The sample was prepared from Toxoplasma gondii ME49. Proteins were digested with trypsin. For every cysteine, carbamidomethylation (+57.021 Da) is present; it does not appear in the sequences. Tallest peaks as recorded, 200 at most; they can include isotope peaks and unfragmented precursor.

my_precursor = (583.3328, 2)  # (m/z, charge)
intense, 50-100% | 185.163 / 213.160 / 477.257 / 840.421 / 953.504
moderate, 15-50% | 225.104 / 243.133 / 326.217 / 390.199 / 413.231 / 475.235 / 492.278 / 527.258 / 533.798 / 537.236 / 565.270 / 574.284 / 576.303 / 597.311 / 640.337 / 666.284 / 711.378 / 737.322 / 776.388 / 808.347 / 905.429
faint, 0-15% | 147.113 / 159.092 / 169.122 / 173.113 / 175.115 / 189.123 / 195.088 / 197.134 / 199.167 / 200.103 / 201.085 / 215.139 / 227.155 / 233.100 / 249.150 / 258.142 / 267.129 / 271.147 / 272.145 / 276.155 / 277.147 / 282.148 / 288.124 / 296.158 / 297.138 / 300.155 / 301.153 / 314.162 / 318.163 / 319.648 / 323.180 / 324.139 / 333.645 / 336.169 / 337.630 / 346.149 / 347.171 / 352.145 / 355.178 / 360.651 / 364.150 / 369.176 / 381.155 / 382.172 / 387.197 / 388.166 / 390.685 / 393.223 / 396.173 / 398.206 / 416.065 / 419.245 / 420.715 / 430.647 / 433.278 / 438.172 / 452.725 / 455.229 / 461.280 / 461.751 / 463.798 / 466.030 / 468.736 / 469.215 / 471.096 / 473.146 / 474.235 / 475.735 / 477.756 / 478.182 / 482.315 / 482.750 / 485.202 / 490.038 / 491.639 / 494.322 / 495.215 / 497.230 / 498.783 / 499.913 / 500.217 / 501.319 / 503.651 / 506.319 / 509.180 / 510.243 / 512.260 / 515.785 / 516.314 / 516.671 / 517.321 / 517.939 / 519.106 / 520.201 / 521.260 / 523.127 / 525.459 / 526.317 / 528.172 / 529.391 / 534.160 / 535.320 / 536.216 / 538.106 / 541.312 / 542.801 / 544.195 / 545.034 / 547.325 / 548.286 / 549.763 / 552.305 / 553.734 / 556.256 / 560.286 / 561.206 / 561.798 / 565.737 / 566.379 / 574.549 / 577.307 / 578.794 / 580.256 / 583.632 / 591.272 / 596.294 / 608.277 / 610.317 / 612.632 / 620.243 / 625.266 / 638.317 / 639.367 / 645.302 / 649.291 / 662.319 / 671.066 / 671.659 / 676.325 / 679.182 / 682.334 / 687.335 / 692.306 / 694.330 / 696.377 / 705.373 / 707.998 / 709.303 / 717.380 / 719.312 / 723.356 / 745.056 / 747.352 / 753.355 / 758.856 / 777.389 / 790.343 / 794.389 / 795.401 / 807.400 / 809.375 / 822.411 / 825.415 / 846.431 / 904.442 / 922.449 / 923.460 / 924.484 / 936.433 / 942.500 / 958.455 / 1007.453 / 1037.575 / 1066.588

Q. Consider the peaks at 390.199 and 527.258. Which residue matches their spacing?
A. Gap: 137.059 | Match: histidine (H) | Residue mass: 137.059

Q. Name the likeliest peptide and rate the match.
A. VLIEAIHNEK
Est. probability: 0.99

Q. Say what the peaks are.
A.
147.113 → y1
185.163 → a2
213.160 → b2
258.142 → y2-H2O
276.155 → y2
390.199 → y3
420.715 → y7²⁺
477.257 → y8²⁺
477.756 → y8²⁺ isotope
527.258 → y4
533.798 → y9²⁺
640.337 → y5
711.378 → y6
822.411 → y7-H2O
840.421 → y7
953.504 → y8
1066.588 → y9